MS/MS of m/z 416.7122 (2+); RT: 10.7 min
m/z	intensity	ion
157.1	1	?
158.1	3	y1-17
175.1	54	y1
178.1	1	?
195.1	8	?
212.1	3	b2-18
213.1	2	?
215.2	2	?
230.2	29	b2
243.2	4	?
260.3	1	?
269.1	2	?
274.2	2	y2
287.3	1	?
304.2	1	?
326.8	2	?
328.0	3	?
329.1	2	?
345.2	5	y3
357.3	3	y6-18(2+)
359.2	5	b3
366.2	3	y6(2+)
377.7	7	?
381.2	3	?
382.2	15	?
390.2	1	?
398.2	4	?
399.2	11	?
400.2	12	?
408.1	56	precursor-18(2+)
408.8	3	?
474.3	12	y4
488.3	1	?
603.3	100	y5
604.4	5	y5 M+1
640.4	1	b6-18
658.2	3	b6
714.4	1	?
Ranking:
#1 TQEEAVR | 0.99
Modified residues: none | Elemental formula: C33H57N11O14 | Intensity explained: 76% | Bonds covered: 6 of 6 | Organism: Butyrivibrio fibrisolvens | Observed mass: 831.410 Da | Order taken from the database: none

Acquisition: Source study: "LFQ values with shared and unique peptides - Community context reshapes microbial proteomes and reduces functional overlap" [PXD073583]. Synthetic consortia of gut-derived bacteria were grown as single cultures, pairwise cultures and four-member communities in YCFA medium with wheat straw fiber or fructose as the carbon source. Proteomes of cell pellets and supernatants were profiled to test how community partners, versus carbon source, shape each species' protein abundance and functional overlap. Experimental condition: medium: YCFA medium. Protease used: trypsin. Which fragmentation method? CID. MS2 resolution: low (0.5 m/z tolerance).